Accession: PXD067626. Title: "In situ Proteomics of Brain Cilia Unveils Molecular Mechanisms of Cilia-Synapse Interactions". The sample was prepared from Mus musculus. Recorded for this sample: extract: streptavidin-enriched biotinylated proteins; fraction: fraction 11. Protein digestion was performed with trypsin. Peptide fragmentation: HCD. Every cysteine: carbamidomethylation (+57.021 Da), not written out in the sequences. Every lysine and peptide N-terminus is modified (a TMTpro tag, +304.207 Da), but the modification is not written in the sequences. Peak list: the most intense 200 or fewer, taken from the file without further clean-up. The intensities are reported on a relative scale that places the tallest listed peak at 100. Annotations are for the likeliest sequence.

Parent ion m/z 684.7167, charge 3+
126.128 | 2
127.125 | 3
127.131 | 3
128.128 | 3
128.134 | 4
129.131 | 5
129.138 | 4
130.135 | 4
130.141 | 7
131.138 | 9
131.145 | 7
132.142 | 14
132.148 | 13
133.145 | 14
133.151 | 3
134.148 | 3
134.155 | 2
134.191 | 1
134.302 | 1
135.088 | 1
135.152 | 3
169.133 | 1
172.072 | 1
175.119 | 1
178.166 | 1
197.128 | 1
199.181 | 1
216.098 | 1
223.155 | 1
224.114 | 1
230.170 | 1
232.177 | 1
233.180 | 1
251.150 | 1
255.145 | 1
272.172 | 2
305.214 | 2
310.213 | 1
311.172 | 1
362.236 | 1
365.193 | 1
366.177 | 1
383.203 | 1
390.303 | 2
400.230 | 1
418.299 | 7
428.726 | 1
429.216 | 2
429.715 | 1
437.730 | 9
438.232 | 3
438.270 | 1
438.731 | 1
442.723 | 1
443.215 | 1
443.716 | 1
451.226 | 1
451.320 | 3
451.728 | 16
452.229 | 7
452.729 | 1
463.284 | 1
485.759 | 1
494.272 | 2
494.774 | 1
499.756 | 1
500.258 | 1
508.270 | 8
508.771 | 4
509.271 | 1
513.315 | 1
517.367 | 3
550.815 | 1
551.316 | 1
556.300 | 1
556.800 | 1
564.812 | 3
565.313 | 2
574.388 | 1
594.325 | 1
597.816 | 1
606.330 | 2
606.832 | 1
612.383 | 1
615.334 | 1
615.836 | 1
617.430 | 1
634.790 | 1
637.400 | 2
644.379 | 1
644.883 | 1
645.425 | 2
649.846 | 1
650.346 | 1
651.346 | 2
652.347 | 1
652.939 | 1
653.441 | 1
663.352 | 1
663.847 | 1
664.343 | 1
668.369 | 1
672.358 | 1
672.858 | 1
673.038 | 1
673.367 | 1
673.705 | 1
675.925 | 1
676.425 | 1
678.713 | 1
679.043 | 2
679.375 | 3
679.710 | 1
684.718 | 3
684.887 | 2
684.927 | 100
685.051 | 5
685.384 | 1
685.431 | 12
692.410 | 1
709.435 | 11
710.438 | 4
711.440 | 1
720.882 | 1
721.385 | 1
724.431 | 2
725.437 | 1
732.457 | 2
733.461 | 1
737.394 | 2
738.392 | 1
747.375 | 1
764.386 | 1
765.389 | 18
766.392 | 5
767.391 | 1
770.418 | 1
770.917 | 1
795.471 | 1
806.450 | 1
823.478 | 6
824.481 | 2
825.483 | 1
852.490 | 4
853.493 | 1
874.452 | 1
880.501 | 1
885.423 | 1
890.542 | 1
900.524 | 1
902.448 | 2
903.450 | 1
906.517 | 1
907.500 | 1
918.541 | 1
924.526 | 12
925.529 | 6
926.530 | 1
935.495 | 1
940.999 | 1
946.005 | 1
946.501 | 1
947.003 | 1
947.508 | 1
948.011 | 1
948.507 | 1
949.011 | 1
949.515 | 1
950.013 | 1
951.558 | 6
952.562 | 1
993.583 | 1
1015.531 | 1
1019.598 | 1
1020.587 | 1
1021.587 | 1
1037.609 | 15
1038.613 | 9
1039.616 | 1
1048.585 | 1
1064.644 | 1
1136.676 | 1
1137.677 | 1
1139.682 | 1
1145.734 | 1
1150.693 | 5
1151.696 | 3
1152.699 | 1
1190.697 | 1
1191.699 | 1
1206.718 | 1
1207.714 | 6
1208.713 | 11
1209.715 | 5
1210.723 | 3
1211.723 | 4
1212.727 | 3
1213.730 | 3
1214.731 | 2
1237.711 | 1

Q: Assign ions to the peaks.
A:
765.389: b5
451.728: b6²⁺
1037.609: y9
132.142: reporter
133.145: reporter
132.148: reporter
924.526: y8
709.435: y6
1038.613: y9+i
131.138: reporter
508.270: b7²⁺
131.145: reporter
452.229: b6²⁺+i
130.141: reporter
925.529: y8+i
823.478: y7
685.051: p³⁺+i
766.392: b5+i
129.131: reporter
1150.693: y10
710.438: y6+i
130.135: reporter
508.771: b7²⁺+i
128.134: reporter
129.138: reporter
127.131: reporter
135.152: reporter
128.128: reporter
1151.696: y10+i
133.151: reporter
564.812: b8²⁺
127.125: reporter
679.375: p-NH3³⁺+i
684.718: p³⁺
134.148: reporter
606.330: b9-H2O²⁺
134.155: reporter
824.481: y7+i
272.172: y2
651.346: b4
126.128: reporter
737.394: a5
902.448: b6
565.313: b8²⁺+i
305.214: tag ion
679.043: p-NH3³⁺
255.145: y2-NH3
672.358: b10²⁺
672.858: b10²⁺+i
443.215: b6-NH3²⁺
606.832: b9-H2O²⁺+i
663.847: b10-NH3²⁺
499.756: b7-NH3²⁺
594.325: b3
513.315: y4
1039.616: y9+2i
663.352: b10-H2O²⁺
463.284: b2
885.423: b6-NH3
400.230: y3
251.150: int HL
903.450: b6+i
1020.587: y9-NH3
169.133: int PV-CO
874.452: a6
442.723: b6-H2O²⁺
615.334: b9²⁺
175.119: y1
223.155: int HL-CO
438.270: int PVLQ
678.713: p-H2O³⁺
685.384: p³⁺+2i
452.729: b6²⁺+2i
612.383: y5
1019.598: y9-H2O
664.343: b10-NH3²⁺+i
767.391: b5+2i
806.450: y7-NH3
711.440: y6+2i
738.392: a5+i
926.530: y8+2i
310.213: int PVL
383.203: y3-NH3
197.128: int PV
556.300: b8-NH3²⁺
907.500: y8-NH3
644.883: y11²⁺+i
311.172: int NPV
615.836: b9²⁺+i
443.716: b6-NH3²⁺+i
500.258: b7-NH3²⁺+i
720.882: b11²⁺
679.710: p-NH3³⁺+2i
721.385: b11²⁺+i
1021.587: y9-NH3+i
509.271: b7²⁺+2i
652.347: b4+i
644.379: y11²⁺
365.193: int NHL
770.917: b12²⁺+i
216.098: int TN
556.800: b8-NH3²⁺+i
1152.699: y10+2i
770.418: b12²⁺
825.483: y7+2i
1015.531: b7
362.236: b1
692.410: y6-NH3
906.517: y8-H2O
747.375: b5-H2O
172.072: int GN

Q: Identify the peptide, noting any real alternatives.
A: GTMGNHLLTNPVLQPR
Reliability: firm, 99%
Close rivals: nothing close

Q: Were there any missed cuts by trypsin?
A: Missed sites: 0.

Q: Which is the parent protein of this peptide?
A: Adhesion G protein-coupled receptor L1 (Adgrl1, Q80TR1), residues 1173 to 1188.